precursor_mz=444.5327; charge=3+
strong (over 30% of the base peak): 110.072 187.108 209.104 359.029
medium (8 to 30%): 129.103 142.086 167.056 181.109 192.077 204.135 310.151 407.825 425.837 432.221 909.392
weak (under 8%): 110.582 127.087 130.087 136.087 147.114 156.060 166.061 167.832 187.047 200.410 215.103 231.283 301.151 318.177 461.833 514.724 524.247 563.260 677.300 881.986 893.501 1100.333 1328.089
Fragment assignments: a2 = 187.11 | AH internal = 209.10 | imm(H) = 110.07 | y1-18 = 129.10 | y2 = 204.14 | y8 = 909.39 | y4 = 432.22 | AH-28 internal = 181.11 | AHT internal = 310.15 | y3 = 318.18 | y1-17 = 130.09 | y5 = 563.26 | b5 = 524.25 | y3-17 = 301.15 | y1 = 147.11 | y9-18(2+) = 514.72 | b2 = 215.10 | y6 = 677.30
Match: DVAHTMNMNNGK
Probability correct: 0.99
PTMs: none
Molecular formula: C52H86N18O19S2
Monoisotopic mass: 1330.5758 Da

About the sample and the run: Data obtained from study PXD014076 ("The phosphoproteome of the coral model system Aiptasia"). The sample material stems from Exaiptasia diaphana. Sample details: material: whole anemones; extract: TiO2 phosphopeptide enrichment after high pH fractionation. Cleavage enzyme: trypsin. Peaks come from MaxQuant's processed lists, in which most multiply charged fragments are given as 1+.